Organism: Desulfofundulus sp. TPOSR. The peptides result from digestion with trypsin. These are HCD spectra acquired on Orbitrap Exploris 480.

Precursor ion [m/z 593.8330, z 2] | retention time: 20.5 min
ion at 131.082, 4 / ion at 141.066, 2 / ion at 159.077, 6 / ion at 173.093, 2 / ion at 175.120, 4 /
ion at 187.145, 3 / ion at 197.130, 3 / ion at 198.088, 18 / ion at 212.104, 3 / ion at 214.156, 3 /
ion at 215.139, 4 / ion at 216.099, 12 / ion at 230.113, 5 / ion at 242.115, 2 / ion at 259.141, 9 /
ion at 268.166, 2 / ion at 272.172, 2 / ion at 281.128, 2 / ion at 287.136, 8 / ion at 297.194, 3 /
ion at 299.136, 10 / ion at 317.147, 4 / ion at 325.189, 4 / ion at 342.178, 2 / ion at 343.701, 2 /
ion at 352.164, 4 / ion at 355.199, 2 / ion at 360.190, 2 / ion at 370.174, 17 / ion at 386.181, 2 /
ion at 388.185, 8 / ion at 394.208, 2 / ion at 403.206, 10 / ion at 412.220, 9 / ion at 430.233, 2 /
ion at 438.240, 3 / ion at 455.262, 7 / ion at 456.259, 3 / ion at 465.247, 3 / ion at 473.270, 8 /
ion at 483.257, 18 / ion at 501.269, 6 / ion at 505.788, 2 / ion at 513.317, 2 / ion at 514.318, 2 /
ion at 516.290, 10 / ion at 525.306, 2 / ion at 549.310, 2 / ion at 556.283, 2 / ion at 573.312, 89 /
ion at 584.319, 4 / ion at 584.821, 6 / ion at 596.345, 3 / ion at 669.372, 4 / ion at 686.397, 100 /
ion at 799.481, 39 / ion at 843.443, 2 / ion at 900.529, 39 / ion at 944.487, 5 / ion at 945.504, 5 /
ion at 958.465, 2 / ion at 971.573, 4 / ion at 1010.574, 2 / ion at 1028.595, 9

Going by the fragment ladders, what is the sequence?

The neutral mass calculated from the precursor m/z 593.8330 and charge 2+ is 1185.651 Da.

The y ladder begins at 19.018 (water plus a proton) and is read from the C-terminus:
y1 175.120: +156.102 = R
y3 403.206: +228.086 = a gap, perhaps M + P, or N + N
y4 516.290: +113.084 = L/I
y5 573.312: +57.022 = G
y6 686.397: +113.085 = L/I
y7 799.481: +113.084 = L/I
y8 900.529: +101.048 = T
y9 971.573: +71.044 = A
y10 1028.595: +57.022 = G
The gap from the last y ion to the whole peptide (MH+) is 158.06, which corresponds to a gap, perhaps A + S, or G + T

b series, N-terminal end first, starting from the mass of a proton (1.007):
b2 159.077: +158.070 = a gap, perhaps A + S, or G + T
b3 216.099: +57.022 = G
b4 287.136: +71.037 = A
b5 388.185: +101.049 = T
b6 501.269: +113.084 = L/I

So far the sequence reads [158.070 Da]GATLLGL[228.086 Da]R, with masses in place of the unread parts. L is written for L/I.

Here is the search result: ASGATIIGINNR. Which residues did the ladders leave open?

158.070 Da is AS, whose residues add up to 158.069.
228.086 Da is NN, whose residues add up to 228.086.
Peptide mass: 1185.647 Da (calculated).

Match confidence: near certain, 99%
Peak labels: 686.397 y6+, 573.312 y5+, 900.529 y8+, 799.481 y7+, 198.088 b3-H2O+, 483.257 b6-H2O+, 370.174 b5-H2O+, 216.099 b3+, 403.206 y3+, 516.290 y4+, 1028.595 y10+, 259.141 a4+, 473.270 a6+, 287.136 b4+, 388.185 b5+, 501.269 b6+, 584.821 precursor-H2O++, 159.077 b2+, 230.113 internal GAT, 175.120 y1+, 215.139 internal TI, 971.573 y9+, 131.082 a2+, 317.147 internal SGAT, 669.372 y6-NH3+, 187.145 internal TI-CO, 596.345 b7-H2O+, 197.130 internal TI-H2O, 212.104 internal GAT-H2O, 556.283 y5-NH3+, 386.181 y3-NH3+, 549.310 y11-H2O++, 141.066 b2-H2O+, 1010.574 y10-H2O+, 342.178 internal INN, 343.701 y6++, 173.093 internal AT, 505.788 y10-H2O++, 360.190 a5+